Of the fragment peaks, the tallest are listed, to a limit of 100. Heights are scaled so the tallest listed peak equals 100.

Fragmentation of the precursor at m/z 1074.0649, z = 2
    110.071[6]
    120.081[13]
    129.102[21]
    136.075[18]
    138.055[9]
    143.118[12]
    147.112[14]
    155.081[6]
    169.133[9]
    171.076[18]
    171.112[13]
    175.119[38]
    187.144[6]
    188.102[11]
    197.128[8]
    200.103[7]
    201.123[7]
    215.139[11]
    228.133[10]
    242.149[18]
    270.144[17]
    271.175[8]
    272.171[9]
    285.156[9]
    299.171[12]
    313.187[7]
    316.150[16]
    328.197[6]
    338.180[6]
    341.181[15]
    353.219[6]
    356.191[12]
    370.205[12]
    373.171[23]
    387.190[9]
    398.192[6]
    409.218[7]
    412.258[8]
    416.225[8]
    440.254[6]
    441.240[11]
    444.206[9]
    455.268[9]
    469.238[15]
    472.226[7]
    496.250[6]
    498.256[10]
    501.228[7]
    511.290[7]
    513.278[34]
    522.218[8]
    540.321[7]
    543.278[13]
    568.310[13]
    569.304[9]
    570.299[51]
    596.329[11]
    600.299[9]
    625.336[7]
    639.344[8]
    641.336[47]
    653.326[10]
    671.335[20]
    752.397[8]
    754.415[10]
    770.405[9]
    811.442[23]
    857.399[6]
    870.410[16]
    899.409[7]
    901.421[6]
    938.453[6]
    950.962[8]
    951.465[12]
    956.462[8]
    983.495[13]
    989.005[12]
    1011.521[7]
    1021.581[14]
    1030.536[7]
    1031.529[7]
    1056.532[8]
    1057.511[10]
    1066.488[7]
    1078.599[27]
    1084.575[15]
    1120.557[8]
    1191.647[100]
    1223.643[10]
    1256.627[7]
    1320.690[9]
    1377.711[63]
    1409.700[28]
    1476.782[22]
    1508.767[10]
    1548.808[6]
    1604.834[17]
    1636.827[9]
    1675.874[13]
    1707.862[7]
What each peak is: none
Proposed peptide: unassigned
Precursor neutral mass: 2146.115 Da

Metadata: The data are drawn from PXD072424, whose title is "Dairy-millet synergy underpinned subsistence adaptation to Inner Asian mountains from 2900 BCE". The sample was prepared from Homo sapiens. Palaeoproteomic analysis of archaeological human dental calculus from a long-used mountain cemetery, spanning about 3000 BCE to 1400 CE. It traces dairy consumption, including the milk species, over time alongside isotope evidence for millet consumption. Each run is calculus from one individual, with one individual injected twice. Sample conditions: material: dental calculus; extract: EDTA demineralization, FASP tryptic digest. Digest: trypsin. Instrument of acquisition: Q Exactive HF.